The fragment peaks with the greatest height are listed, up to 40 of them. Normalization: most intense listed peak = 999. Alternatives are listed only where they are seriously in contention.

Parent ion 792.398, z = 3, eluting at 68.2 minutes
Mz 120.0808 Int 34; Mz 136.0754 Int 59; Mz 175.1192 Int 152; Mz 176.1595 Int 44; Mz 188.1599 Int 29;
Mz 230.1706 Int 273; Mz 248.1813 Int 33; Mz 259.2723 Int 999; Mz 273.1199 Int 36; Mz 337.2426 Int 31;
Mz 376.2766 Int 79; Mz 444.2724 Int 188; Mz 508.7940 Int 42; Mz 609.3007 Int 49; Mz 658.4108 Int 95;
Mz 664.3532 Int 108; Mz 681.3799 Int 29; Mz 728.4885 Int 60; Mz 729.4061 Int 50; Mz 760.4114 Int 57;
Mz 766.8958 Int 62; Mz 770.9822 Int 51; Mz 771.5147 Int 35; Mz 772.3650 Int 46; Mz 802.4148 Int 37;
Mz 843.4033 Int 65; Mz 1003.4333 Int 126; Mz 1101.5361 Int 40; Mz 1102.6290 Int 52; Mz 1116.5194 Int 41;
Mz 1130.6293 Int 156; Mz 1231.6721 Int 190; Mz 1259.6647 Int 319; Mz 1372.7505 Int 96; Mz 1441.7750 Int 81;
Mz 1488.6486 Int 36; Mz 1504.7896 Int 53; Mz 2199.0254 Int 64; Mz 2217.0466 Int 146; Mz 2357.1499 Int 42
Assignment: [+229.1629]-NK[+229.1629]ADENEIC[+57.0215]AYFTADR
Conf.: secure, 99%
Modifications: a TMT 6/10/11-plex tag on the N-terminus, a TMT 6/10/11-plex tag on K2 and carbamidomethylation on C9; Chemical formula: C96[13C]8H161N25[15N]2O34S; Bonds covered: 9 of 15; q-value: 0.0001; Protein match: Surfactin synthase subunit 2 (srfAB, Q04747); Protein positions: 893-908; Organism: Bacillus subtilis; Neutral mass: 2374.172 Da
Identified fragments: imm(F) 120.08, imm(Y) 136.08, y1 175.12, whole tag 230.17, y2-NH3 273.12, b4^2 444.27, b5^2 508.79, y5 609.30, b9^2 766.90, y6 772.37, b10^2 802.41, y7 843.40, y8 1003.43, a6 1102.63, y9 1116.52, b6 1130.63, a7 1231.67, b7 1259.66, b8 1372.75, y12 1488.65

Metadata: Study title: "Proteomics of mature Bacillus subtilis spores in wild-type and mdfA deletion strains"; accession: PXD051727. Sampled organism(s): Bacillus subtilis PY79. Conditions of this sample: strain: PY79; material: mature spores; extract: high pH reversed-phase peptide fraction; fraction: 3. Enzyme: trypsin. Acquisition was done on Orbitrap Fusion.